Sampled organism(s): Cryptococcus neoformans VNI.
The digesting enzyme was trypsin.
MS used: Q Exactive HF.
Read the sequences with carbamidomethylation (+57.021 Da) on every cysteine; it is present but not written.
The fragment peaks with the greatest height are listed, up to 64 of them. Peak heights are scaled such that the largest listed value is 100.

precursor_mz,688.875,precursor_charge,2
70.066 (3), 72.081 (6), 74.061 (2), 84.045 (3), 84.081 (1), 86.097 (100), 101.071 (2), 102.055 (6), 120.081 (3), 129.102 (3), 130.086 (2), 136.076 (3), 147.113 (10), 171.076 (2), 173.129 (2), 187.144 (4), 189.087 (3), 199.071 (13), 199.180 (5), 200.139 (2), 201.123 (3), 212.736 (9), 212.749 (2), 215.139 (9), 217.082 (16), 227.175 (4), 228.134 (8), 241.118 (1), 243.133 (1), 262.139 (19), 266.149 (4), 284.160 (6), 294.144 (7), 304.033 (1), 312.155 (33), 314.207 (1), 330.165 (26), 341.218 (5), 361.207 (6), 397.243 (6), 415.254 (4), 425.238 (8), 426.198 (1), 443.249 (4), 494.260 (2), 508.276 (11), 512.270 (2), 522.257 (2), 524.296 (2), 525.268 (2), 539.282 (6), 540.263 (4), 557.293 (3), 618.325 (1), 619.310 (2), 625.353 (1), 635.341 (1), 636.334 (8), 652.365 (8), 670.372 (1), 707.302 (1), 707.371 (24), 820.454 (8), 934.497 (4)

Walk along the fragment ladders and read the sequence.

A neutral mass of 1375.735 Da follows from the precursor at m/z 688.875 with charge 2+.

y series, read from the C-terminus, beginning at water plus a proton (19.018):
y1 147.113: +128.095 = K
y2 262.139: +115.026 = D
y3 361.207: +99.068 = V
y4 508.276: +147.069 = F
y5 636.334: +128.058 = Q
y6 707.371: +71.037 = A
y7 820.454: +113.083 = L/I
y8 934.497: +114.043 = N
Going from the last y ion to the whole peptide (MH+): 442.25 = an unread stretch

b ions, from the N-terminus, starting at a proton (1.007):
b2 217.082: +216.075 = a gap that may be D + T, or E + S (this step gives no order)
b3 330.165: +113.083 = L/I
b4 443.249: +113.084 = L/I
b5 557.293: +114.044 = N
b6 670.372: +113.079 = L/I

From these steps alone: {216.075}LLNLAQFVDK. I and L are not distinguished.

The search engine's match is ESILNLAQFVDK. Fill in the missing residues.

- ES: calculated 216.075, observed 216.075
Its calculated mass is 1375.735 Da, and the precursor gives 1375.735.

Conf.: 99%
Ions assigned: {"y1": 147.11, "y2": 262.14, "y3": 361.21, "y4": 508.28, "y5": 636.33, "y6": 707.37, "y7": 820.45, "y8": 934.50, "y9 2+": 524.30, "b2": 217.08, "b3": 330.17, "b4": 443.25, "b5": 557.29, "b6": 670.37, "y1-H2O": 129.10, "y1-NH3": 130.09, "y5-H2O": 618.33, "y5-NH3": 619.31, "b2-H2O": 199.07, "b3-H2O": 312.16, "b4-H2O": 425.24, "b5-H2O": 539.28, "b5-NH3": 540.26, "b6-H2O": 652.37, "a1": 102.06, "a2": 189.09, "a4": 415.25, "int. SI-CO": 173.13, "int. IL-CO": 199.18, "int. LN-CO": 200.14, "int. SI": 201.12, "int. IL": 227.18, "int. LN": 228.13, "int. SIL": 314.21, "int. ILN": 341.22, "V immonium": 72.08, "E-H2O immonium": 84.05, "K-NH3 immonium": 84.08, "L/I immonium": 86.10, "Q immonium": 101.07, "F immonium": 120.08}